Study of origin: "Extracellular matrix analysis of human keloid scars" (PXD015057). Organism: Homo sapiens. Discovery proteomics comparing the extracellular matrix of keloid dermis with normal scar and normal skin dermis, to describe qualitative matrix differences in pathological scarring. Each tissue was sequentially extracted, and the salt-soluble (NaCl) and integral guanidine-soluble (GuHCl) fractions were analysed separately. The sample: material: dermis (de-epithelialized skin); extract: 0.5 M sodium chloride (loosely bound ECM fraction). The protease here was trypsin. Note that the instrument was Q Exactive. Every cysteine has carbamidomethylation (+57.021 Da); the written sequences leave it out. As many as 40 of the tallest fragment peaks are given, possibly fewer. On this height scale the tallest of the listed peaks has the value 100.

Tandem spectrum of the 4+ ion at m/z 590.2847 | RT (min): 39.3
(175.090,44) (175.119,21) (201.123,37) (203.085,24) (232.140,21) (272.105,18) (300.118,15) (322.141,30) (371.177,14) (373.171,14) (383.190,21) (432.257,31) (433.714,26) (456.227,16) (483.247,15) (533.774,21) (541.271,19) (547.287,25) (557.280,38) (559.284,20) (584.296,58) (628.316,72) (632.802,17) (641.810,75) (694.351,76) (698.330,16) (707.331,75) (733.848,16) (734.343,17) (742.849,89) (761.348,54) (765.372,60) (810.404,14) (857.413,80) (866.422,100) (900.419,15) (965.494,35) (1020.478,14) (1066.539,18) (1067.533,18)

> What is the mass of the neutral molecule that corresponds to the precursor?
It is 2357.110 Da, since (m/z − 1.00728) × 4 gives that value.

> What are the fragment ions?
y8 (866.422) | y14^2+ (742.849) | y13^2+ (707.331) | y12^2+ (641.810) | y6 (628.316) | y7 (765.372) | y11^2+ (584.296) | b8 (761.348) | a2 (175.090) | y5 (557.280) | LS internal (201.123) | y9 (965.494) | y8^2+ (433.714) | b2 (203.085) | y1 (175.119) | y10^2+ (533.774) | y2 (232.140) | y7^2+ (383.190) | b6 (559.284) | y10 13C (1067.533) | y10 (1066.539) | b3-H2O (272.105) | y12-H2O^2+ (632.802) | y14-H2O^2+ (733.848) | y4 (456.227) | y13-H2O^2+ (698.330) | y17^2+ (900.419) | y9^2+ (483.247) | GLSD internal (373.171) | b4-H2O (371.177)

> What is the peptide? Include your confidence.
#1 MASVGLSDIAMDTTVTHATSHGR | confident
Probable second peptide in the scan: TGYYFDGISR (2+), giving b3 (322.141) | y4 (432.257) | y5 (547.287) | y6 (694.351) | y7 (857.413) | y8 (1020.478)